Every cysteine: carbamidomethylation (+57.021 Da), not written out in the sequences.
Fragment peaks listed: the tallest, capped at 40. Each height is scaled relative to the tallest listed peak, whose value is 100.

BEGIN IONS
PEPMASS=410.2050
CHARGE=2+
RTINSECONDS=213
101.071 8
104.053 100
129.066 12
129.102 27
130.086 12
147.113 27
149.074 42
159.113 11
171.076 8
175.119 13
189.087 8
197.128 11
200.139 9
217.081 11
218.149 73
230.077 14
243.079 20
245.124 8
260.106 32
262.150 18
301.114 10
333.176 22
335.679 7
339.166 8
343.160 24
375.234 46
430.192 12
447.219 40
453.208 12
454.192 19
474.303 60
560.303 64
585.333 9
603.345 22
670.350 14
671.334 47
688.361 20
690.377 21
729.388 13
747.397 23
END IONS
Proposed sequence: MQINDAK
Reliability: 99%
Other contenders: none found
Formula: C33H58N10O12S
Calculated mass: 818.3956 Da
Error: -0.2 ppm
Neutral mass: 818.395 Da
Order taken from the database: none
Fragment ions: imm Q = 101.071; imm M = 104.053; y1-H2O = 129.102; y1-NH3 = 130.086; y1 = 147.113; y2-H2O = 200.139; y2 = 218.149; internal ND = 230.077; b2-NH3 = 243.079; b2 = 260.106; internal NDA = 301.114; y3 = 333.176; y6-H2O^2 = 335.679; internal IND = 343.160; y4-NH3 = 430.192; y4 = 447.219; y5 = 560.303; y6-H2O = 670.350; y6-NH3 = 671.334; y6 = 688.361

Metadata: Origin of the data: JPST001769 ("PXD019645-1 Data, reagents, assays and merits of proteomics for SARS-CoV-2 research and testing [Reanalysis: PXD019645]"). Digestion was done with trypsin. Spectra from Orbitrap Fusion Lumos.